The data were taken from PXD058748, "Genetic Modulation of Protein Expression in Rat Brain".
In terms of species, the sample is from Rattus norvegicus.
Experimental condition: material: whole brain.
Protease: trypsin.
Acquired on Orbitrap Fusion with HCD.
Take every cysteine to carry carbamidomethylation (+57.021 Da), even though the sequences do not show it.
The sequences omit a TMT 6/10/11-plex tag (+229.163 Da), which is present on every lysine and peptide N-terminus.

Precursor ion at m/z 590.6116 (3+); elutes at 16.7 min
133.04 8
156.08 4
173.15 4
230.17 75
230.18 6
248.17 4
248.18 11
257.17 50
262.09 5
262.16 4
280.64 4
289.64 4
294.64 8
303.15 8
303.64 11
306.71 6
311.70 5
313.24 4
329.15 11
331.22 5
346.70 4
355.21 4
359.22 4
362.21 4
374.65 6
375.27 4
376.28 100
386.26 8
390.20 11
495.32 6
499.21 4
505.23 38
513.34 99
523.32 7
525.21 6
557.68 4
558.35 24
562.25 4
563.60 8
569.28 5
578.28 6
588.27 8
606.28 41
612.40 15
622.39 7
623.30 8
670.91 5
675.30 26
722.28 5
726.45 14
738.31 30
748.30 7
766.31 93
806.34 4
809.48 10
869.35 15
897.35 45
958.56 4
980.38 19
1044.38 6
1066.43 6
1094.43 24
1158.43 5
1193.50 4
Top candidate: CDTCMM(+15.99)NVHK - fairly confident, 95%
PTMs: oxidation on M6 | Formula: C65[13C]8H122N18[15N]2O22S4 | Calculated monoisotopic mass: 1768.8134 Da | Explained intensity: 76% | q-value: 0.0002 | Order taken from the database: none
What each peak is: [(133.04, "C(cam) immonium"), (230.17, "intact tag"), (257.17, "y2++"), (262.09, "internal TC"), (306.71, "y3++"), (355.21, "y4-NH3++"), (362.21, "a1"), (376.28, "y1"), (390.20, "b1"), (495.32, "y2-H2O"), (505.23, "b2"), (513.34, "y2"), (569.28, "parent-CH4SO+++"), (578.28, "a3"), (588.27, "b3-H2O"), (606.28, "b3"), (612.40, "y3"), (726.45, "y4"), (738.31, "a4"), (748.30, "b4-H2O"), (766.31, "b4"), (809.48, "y5-CH4SO"), (869.35, "a5"), (897.35, "b5"), (980.38, "b6-CH4SO"), (1044.38, "b6"), (1094.43, "b7-CH4SO"), (1158.43, "b7"), (1193.50, "b8-CH4SO")]